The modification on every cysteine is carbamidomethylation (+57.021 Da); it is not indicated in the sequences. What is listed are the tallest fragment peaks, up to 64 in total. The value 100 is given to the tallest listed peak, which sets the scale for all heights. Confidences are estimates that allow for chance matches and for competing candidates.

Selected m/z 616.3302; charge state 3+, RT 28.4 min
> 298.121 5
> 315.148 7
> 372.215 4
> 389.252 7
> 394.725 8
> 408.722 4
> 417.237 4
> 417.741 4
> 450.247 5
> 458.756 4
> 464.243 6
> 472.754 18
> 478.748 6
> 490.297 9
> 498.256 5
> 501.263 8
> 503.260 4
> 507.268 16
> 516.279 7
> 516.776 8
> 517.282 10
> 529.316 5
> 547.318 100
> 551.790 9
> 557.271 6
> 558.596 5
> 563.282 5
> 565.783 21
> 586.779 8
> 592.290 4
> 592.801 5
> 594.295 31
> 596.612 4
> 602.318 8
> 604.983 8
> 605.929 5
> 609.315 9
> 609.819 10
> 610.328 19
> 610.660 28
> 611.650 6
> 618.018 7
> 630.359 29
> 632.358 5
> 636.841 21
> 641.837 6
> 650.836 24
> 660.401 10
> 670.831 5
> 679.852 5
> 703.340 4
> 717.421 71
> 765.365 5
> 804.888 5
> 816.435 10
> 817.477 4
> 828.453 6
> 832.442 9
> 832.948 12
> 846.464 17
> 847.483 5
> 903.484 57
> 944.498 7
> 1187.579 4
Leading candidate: KKEMIWQGEGIGTLTR
Posterior probability: 99%
Modified residues: none
Molecular formula: C81H135N23O24S
Peak annotations:
> 298.121 5 (?)
> 315.148 7 (?)
> 372.215 4 (?)
> 389.252 7 (y3)
> 394.725 8 (?)
> 408.722 4 (b6²⁺)
> 417.237 4 (?)
> 417.741 4 (?)
> 450.247 5 (?)
> 458.756 4 (?)
> 464.243 6 (b7-NH3²⁺)
> 472.754 18 (b7²⁺)
> 478.748 6 (?)
> 490.297 9 (y4)
> 498.256 5 (?)
> 501.263 8 (b8²⁺)
> 503.260 4 (?)
> 507.268 16 (y10-H2O²⁺)
> 516.279 7 (y10²⁺)
> 516.776 8 (y10²⁺ isotope)
> 517.282 10 (b4)
> 529.316 5 (?)
> 547.318 100 (y5)
> 551.790 9 (?)
> 557.271 6 (b9-NH3²⁺)
> 558.596 5 (?)
> 563.282 5 (?)
> 565.783 21 (b9²⁺)
> 586.779 8 (?)
> 592.290 4 (?)
> 592.801 5 (?)
> 594.295 31 (b10²⁺)
> 596.612 4 (?)
> 602.318 8 (?)
> 604.983 8 (?)
> 605.929 5 (?)
> 609.315 9 (y11²⁺)
> 609.819 10 (y11²⁺ isotope)
> 610.328 19 (parent-H2O³⁺)
> 610.660 28 (parent-NH3³⁺)
> 611.650 6 (?)
> 618.018 7 (?)
> 630.359 29 (b5)
> 632.358 5 (?)
> 636.841 21 (?)
> 641.837 6 (b11-H2O²⁺)
> 650.836 24 (b11²⁺)
> 660.401 10 (y6)
> 670.831 5 (b12-NH3²⁺)
> 679.852 5 (?)
> 703.340 4 (?)
> 717.421 71 (y7)
> 765.365 5 (?)
> 804.888 5 (?)
> 816.435 10 (b6)
> 817.477 4 (?)
> 828.453 6 (y8-H2O)
> 832.442 9 (?)
> 832.948 12 (?)
> 846.464 17 (y8)
> 847.483 5 (?)
> 903.484 57 (y9)
> 944.498 7 (b7)
> 1187.579 4 (b10)

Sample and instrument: The sample originates from Flavobacterium sp. F52. Experimental condition: strain: DSM2064 (UW101); material: whole cells; medium: minimal A medium with glucose. The proteins were cleaved with trypsin. The mass spectrometer used for acquisition was Orbitrap Fusion.